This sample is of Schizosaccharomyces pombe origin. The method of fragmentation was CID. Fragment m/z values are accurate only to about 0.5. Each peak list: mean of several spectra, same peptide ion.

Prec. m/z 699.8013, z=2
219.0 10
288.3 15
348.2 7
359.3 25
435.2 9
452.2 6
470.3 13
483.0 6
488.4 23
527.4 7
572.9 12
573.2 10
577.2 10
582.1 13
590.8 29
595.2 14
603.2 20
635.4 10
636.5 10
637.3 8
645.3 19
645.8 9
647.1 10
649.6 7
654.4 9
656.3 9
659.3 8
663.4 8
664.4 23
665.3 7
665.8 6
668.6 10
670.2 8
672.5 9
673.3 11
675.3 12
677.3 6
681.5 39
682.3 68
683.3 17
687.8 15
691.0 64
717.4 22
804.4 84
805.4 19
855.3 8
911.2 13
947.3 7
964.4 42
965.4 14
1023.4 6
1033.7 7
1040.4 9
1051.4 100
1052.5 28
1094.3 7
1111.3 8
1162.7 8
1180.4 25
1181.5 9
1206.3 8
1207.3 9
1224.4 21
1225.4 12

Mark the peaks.
y2: 288.3
y3: 359.3
y4: 488.4
y5: 603.2
y6: 717.4
y7: 804.4
y8: 964.4
y8++: 483.0
y9: 1051.4
y10: 1180.4
y10++: 590.8
b2: 219.0
b3: 348.2
b4: 435.2
b5: 595.2
b6: 682.3
b8: 911.2
b9: 1040.4
b10: 1111.3
b11: 1224.4
y4-H2O: 470.3
y8-NH3: 947.3
b5-H2O: 577.2
b9-NH3: 1023.4
b10-NH3: 1094.3
b11-H2O: 1206.3
b11-NH3: 1207.3
y11++ or b6-H2O: 664.4
p-H2O++: 691.0
b6 M+1: 683.3
y7 M+1: 805.4
y8 M+1: 965.4
y9 M+1: 1052.5
y10 M+1: 1181.5
b11 M+1: 1225.4

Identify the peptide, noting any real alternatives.
AFESC(+57.02)SNDEALR (near certain)

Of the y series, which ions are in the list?
y2, y3, y4, y5, y6, y7, y8, y9 and y10.

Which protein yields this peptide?
Probable 26S proteasome regulatory subunit rpn9 (rpn9, Q9US13), residues 87 to 98.